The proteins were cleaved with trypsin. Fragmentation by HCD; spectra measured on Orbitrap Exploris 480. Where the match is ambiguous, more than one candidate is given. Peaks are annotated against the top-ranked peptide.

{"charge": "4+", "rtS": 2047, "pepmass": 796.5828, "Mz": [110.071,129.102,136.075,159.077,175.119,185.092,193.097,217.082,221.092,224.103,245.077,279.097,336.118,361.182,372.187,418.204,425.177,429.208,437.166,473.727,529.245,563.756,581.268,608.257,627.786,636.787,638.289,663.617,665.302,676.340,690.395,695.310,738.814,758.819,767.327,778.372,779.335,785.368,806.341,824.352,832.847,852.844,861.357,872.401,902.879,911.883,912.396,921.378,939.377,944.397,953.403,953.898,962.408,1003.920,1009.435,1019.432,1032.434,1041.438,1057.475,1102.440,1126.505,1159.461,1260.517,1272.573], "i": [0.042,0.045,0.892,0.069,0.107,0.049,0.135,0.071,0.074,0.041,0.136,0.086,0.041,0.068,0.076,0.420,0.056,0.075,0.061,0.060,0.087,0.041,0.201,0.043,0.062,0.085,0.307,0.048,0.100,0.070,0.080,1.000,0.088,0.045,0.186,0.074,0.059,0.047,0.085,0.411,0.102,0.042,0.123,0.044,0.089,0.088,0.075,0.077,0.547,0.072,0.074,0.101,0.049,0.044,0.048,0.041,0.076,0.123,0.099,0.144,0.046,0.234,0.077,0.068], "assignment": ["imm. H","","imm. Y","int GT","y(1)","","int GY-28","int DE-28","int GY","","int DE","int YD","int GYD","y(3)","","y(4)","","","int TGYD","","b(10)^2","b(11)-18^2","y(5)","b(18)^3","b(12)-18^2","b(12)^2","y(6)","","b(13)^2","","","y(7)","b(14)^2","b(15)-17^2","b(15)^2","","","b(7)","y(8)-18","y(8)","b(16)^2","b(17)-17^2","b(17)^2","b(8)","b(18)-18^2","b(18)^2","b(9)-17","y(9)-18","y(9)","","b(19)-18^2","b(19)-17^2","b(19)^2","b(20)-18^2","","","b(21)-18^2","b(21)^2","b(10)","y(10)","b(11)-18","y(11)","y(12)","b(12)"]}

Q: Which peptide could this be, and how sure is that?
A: LPGHHDQSGQSQGM(+15.99)GMGTTTGYDEGGYGGER
Confidence: 98%

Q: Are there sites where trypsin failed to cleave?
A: Missed sites: 0.